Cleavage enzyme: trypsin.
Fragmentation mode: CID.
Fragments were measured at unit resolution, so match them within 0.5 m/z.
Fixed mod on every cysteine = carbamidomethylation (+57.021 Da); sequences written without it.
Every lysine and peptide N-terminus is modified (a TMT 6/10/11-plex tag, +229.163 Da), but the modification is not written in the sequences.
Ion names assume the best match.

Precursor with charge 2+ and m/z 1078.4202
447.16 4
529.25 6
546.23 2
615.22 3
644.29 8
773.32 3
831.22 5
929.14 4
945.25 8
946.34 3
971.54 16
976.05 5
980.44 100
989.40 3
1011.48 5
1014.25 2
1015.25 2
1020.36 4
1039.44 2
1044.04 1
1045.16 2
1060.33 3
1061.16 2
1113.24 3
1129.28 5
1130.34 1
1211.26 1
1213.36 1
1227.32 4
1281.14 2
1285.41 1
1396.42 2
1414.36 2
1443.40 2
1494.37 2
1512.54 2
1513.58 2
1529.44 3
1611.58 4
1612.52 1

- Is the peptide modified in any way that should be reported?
  Modified: yes (phosphorylation on S8 and phosphorylation on S12).

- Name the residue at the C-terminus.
  Arginine, written R.

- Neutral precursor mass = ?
  (m/z − 1.00728) × 2 = 2154.826 Da.

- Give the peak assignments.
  {"y(4)": 447.16, "y(5)": 546.23, "y(6)-H3PO4": 615.22, "b(4)": 644.29, "b(5)": 773.32, "y(8)-H3PO4": 831.22, "b(7)": 945.25, "b(8)-H3PO4": 1014.25, "y(10)-H3PO4": 1113.24, "b(9)-H3PO4": 1129.28, "b(9)-H3PO4 13C": 1130.34, "b(9)": 1227.32, "y(12)-H3PO4": 1285.41, "y(13)-H3PO4": 1414.36, "b(11)": 1443.40, "y(13)-H2O": 1494.37, "b(12)-H3PO4": 1512.54, "b(12)-H3PO4 13C": 1513.58, "y(14)-H3PO4": 1529.44, "b(13)-H3PO4": 1611.58, "b(13)-H3PO4 13C": 1612.52}

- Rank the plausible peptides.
  1. LADDEGDS[+79.9663]DSES[+79.9663]VGQSR - 90%